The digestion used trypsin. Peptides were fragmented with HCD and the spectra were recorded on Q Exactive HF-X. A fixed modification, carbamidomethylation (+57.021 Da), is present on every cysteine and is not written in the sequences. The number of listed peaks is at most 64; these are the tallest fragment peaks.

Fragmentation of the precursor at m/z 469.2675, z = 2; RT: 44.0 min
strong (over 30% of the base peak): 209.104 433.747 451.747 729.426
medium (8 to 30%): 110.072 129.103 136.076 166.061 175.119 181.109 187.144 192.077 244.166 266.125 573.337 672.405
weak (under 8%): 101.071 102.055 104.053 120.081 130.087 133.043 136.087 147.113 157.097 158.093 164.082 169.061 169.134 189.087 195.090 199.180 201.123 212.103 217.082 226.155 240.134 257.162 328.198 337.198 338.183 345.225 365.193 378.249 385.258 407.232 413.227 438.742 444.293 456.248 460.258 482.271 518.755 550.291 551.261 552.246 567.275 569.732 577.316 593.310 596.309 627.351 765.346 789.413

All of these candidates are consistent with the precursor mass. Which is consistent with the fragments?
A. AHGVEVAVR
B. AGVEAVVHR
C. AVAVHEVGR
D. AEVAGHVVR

AHGVEVAVR, choice A.

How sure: firm, 99%
Annotation: 102.055 (imm. E), 110.072 (imm. H), 129.103 (internal GV-CO), 157.097 (internal GV), 158.093 (y1-NH3), 175.119 (y1), 181.109 (a2), 209.104 (b2), 257.162 (y2-NH3), 266.125 (b3), 328.198 (y3-NH3), 337.198 (a4), 345.225 (y3), 365.193 (b4), 433.747 (y8²⁺), 444.293 (y4), 460.258 (precursor-H2O²⁺), 573.337 (y5), 593.310 (b6), 672.405 (y6), 729.426 (y7)